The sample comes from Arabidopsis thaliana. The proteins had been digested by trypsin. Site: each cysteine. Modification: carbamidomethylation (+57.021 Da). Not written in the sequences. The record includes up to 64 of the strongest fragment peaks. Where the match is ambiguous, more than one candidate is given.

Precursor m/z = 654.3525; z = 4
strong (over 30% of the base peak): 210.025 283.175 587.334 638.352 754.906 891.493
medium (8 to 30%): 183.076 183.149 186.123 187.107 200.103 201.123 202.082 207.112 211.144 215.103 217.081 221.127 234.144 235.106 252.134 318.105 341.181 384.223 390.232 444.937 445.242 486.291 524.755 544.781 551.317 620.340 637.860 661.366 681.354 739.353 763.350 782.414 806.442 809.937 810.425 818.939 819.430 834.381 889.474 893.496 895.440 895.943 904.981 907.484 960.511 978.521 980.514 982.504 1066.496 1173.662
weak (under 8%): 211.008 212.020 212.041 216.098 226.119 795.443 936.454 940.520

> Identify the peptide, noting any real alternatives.
KPDPLSPATAQSFTPGKPISGFGVSK (0.99)

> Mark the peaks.
| m/z | ion |
|---|---|
| 183.149 | int(PL-CO) |
| 186.123 | int(GK) |
| 187.107 | y4-NH3++ |
| 200.103 | int(AQ) |
| 201.123 | int(LS) |
| 207.112 | int(SF-CO) |
| 211.144 | int(PL) |
| 216.098 | int(QS) |
| 234.144 | y2 |
| 235.106 | int(SF) |
| 283.175 | int(PGK) |
| 341.181 | b3 |
| 384.223 | int(TPGK) |
| 390.232 | y4 |
| 445.242 | b9-H2O++ |
| 544.781 | b11-H2O++ |
| 551.317 | b5 |
| 587.334 | y12++ |
| 620.340 | b6-H2O |
| 637.860 | y13++ |
| 638.352 | b6 |
| 681.354 | y7 |
| 754.906 | y15++ |
| 806.442 | b8 |
| 809.937 | y16-H2O++ |
| 810.425 | y16-NH3++ |
| 818.939 | y16++ |
| 889.474 | b9-H2O |
| 891.493 | y9 |
| 904.981 | y18++ |
| 907.484 | b9 |
| 960.511 | b10-H2O |
| 978.521 | b10 |
| 980.514 | y20-NH3++ |
| 1173.662 | y12 |

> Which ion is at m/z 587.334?
The m/z 587.334 peak is y12++, meaning the last 12 residues (PGKPISGFGVSK), charge 2+.

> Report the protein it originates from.
Quinone oxidoreductase-like protein (At5g16960, Q9LFK5), residues 61 to 86 (not unique: other genes encoding it, 3).

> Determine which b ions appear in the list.
b3, b5, b6, b8, b9 and b10.

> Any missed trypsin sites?
Missed sites: 0.